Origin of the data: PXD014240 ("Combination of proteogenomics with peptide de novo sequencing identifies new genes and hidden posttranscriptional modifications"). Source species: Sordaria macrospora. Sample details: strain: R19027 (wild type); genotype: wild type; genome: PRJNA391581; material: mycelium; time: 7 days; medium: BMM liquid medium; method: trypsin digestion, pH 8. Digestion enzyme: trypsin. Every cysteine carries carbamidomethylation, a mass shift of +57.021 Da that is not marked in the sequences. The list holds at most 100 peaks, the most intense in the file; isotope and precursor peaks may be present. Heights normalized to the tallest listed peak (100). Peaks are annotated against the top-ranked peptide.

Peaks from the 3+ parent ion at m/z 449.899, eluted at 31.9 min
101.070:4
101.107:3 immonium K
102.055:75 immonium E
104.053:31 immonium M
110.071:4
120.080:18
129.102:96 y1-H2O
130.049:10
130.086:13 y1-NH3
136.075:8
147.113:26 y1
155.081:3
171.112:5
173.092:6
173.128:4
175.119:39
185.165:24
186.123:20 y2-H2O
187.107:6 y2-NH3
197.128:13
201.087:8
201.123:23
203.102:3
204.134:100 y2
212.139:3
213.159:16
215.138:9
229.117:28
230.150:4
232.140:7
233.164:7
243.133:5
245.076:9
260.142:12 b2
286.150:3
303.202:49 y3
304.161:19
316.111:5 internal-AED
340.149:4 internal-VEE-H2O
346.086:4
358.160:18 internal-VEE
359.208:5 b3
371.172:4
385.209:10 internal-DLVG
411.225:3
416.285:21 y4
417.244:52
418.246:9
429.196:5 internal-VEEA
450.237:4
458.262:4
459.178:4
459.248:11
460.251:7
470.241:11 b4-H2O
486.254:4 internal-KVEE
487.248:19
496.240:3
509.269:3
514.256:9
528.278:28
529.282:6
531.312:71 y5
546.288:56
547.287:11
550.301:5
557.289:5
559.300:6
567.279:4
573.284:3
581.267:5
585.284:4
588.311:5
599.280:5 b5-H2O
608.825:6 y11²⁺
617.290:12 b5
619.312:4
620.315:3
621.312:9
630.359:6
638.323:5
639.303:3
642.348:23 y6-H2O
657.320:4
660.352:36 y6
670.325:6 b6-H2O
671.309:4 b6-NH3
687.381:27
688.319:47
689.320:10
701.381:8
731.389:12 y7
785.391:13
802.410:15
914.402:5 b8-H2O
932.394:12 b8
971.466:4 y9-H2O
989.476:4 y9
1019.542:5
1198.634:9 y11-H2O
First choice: MKVEEAEDLVGK
P(correct): 99%
Calculated mass: 1346.6752 Da
Explained intensity: 50%
Bond coverage: 10 of 11
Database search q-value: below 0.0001
Taxon: Sordaria macrospora
Probably co-isolated: TKLDDDLELER, charge 3, m/z 449.56; its peaks: y1 175.119, b2 230.150, y2 304.161, y3 417.244, b4 458.262, y4 546.288, b5 573.284